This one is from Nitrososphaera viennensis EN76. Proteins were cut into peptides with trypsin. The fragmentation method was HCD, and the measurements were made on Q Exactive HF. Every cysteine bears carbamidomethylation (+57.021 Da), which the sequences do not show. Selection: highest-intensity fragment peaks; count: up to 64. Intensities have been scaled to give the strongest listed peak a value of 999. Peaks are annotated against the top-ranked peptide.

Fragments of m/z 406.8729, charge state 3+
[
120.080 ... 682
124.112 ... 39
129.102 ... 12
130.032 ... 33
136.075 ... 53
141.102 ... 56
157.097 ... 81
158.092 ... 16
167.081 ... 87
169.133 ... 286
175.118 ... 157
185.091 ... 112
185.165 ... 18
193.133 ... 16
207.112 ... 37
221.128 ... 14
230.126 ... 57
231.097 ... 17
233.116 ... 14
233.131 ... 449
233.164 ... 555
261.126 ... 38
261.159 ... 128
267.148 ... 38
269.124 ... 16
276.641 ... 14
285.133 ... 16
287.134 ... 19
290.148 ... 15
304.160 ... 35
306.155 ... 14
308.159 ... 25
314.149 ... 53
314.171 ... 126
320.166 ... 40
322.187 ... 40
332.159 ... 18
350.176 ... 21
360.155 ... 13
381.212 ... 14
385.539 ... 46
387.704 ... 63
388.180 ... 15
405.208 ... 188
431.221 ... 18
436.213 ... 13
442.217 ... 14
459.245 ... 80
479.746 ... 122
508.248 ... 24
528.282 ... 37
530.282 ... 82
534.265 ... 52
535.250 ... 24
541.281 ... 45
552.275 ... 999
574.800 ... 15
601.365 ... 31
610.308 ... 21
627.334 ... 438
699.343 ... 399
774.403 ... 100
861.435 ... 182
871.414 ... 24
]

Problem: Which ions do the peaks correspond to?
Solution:
Imm-F	120.080
int PS-CO	157.097
y1-NH3	158.092
int PS-H2O	167.081
y1	175.118
int PS	185.091
y3(2+)	230.126
a2	233.131
b2	261.126
int HF	285.133
int PAH	306.155
int PSF-H2O	314.149
y5(2+)	314.171
y8(3+)	320.166
y2	322.187
int PSF	332.159
b4-CH4SO	381.212
precursor-CH4SO(3+)	385.539
y6(2+)	387.704
y7(2+)	431.221
y3-NH3	442.217
y3	459.245
y8(2+)	479.746
b5-CH4SO	528.282
y4	530.282
y5-NH3	610.308
y5	627.334
y6	774.403
y7	861.435

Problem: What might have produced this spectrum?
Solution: M[Oxidation]LPSFPAHFR
Probability correct: 99%